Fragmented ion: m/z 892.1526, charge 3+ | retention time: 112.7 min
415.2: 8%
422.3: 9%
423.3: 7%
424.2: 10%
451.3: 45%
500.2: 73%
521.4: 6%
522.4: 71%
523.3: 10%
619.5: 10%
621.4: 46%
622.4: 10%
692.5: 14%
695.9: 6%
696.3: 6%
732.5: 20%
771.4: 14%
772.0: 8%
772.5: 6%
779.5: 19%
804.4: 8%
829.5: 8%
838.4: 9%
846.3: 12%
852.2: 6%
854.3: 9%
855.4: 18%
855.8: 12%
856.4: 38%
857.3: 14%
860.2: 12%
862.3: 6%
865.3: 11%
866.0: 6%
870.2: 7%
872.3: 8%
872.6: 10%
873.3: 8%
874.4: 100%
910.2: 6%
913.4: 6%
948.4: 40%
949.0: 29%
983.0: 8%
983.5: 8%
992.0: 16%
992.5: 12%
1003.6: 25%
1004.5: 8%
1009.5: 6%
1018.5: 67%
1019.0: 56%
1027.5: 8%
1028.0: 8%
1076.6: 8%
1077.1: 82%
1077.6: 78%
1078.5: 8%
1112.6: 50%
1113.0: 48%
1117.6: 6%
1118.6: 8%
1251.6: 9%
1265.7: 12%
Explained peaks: 451.3 = y1 | 522.4 = y2 | 621.4 = y3 | 692.5 = y4 | 779.5 = y5 | 619.5 = b3 | 732.5 = b4 | 1003.6 = b7 | 1118.6 = b8 | 1265.7 = b9 | 855.4 = b13²⁺ | 948.4 = b15²⁺ | 992.0 = b16²⁺ | 1027.5 = b17²⁺ | 1077.1 = b18²⁺ | 1112.6 = b19²⁺ | 771.4 = b5-H2O | 983.0 = b16-H2O²⁺ | 1018.5 = b17-H2O²⁺ | 523.3 = y2 isotope | 622.4 = y3 isotope | 1004.5 = b7 isotope
Leading candidate: (tmtpro)-SQVIGTIDFSDEIDASAVAK(tmtpro)
Confidence in the match: 99%
Modifications: a TMTpro tag on the N-terminus and a TMTpro tag on K20
Formula: C105[13C]14H194N24[15N]4O40
Mass error: +0.1 ppm
Share of listed intensity explained: 46%
Bond coverage: 11 of 19
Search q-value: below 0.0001
Species: Streptomyces formicae
Observed mass: 2673.436 Da
Residues the ladder does not order: S1-V3, G5-I7, S10-I13, D14-A15

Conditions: Species of origin: Streptomyces formicae. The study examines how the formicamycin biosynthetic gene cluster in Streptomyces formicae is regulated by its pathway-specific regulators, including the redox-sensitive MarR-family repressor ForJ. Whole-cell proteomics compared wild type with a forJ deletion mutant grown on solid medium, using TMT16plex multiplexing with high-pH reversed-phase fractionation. Sample conditions: material: whole-cell biomass; medium: SFM agar; time: 5 days growth. The protein sample was treated with trypsin for digestion. Acquisition details: instrument Orbitrap Eclipse, fragmentation CID. Fragments were measured at unit resolution, so match them within 0.5 m/z.